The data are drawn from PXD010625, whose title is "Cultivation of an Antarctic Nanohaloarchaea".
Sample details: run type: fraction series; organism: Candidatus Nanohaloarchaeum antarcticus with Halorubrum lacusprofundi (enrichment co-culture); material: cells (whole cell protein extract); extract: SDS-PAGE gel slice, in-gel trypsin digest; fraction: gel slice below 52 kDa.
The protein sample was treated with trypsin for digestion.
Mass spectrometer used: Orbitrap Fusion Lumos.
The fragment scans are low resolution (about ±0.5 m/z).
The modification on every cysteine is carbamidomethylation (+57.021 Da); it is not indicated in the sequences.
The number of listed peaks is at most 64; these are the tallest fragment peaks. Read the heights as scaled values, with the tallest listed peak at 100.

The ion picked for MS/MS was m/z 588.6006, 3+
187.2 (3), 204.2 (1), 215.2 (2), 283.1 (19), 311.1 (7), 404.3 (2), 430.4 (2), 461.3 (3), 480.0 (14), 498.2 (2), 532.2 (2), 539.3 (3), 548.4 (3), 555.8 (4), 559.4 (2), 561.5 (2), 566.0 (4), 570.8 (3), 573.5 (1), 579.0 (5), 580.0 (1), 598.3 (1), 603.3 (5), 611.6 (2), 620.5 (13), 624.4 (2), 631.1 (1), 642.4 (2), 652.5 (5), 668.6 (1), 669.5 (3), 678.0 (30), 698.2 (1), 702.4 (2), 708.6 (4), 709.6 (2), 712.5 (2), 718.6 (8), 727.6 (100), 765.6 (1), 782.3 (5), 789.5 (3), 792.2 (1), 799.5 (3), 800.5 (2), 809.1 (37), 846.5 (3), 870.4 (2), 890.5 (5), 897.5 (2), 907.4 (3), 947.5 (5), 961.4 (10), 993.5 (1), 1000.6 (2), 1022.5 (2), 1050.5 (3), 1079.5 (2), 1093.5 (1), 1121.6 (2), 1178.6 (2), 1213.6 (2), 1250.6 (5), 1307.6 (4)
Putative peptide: no reliable match
Measured neutral mass: 1762.780 Da